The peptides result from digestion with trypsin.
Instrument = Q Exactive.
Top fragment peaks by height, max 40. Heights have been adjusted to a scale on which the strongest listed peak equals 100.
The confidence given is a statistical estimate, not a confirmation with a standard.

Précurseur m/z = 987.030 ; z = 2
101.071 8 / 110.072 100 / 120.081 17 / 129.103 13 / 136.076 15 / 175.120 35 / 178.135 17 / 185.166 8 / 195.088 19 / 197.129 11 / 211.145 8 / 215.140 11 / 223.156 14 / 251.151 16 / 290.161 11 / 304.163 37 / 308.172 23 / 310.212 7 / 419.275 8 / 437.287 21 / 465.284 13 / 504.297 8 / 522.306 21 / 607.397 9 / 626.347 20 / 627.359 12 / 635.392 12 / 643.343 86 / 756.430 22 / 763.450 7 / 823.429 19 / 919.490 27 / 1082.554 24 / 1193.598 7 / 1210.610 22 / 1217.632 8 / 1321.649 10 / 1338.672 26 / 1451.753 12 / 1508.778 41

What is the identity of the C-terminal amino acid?
R (arginine).

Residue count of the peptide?
A total of 16 residues.

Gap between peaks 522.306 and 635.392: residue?
Taking the difference yields 113.086, in agreement with leucine or isoleucine (L/I), residue mass 113.084.

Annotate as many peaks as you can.
y1 +R: 175.120
y2 +E: 304.163
y5 +PLE: 643.343
y6 +I: 756.430
y7 +Y: 919.490
y8 +Y: 1082.554
y9 +Q: 1210.610
y10 +Q: 1338.672
y11 +L: 1451.753
y12 +G: 1508.778
y13(2+) +H: 823.429
b2 +LT: 215.140
b4 +LH: 465.284
b5 +G: 522.306
b6 +L: 635.392
b7 +Q: 763.450
b10 +QYY: 1217.632
y9-17: 1193.598
y10-17: 1321.649
b2-18: 197.129
b3-18: 310.212
b5-18: 504.297
a4: 437.287
a6: 607.397
internal HG: 195.088
internal IP: 211.145
internal LH-28: 223.156
internal LH: 251.151
internal LHG: 308.172
imm(Q): 101.071
imm(H): 110.072
imm(Y): 136.076

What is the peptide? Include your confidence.
LTLHGLQQYYIPLEER, confident

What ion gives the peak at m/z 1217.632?
Assignment for m/z 1217.632: b10, i.e. the first 10 residues (LTLHGLQQYY), charge 1+.